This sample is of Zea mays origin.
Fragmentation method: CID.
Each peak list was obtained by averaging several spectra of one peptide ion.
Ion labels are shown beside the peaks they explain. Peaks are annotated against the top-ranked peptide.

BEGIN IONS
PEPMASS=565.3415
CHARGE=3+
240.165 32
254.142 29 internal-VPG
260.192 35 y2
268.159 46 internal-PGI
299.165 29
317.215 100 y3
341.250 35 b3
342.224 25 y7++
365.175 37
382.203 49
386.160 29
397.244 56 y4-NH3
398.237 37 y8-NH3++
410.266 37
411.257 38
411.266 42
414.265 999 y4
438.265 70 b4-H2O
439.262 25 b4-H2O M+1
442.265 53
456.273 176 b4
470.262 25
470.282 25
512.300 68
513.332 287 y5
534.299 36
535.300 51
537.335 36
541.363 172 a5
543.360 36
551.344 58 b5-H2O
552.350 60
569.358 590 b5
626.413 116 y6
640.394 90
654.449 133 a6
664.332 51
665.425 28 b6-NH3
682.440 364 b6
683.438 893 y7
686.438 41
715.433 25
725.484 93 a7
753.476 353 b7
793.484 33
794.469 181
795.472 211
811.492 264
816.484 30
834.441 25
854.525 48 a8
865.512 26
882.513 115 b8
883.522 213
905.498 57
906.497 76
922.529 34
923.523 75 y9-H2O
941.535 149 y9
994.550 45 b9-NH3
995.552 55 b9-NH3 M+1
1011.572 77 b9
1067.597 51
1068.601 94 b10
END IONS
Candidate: KIVDILAEQ[Deamidated]GIVPGIK
Confidence: near certain
Mods: deamidation on Q9
Elemental formula: C78H136N18O23
Intensity explained: 72%
Residues whose order the peaks leave open: K1-V3, I15-K16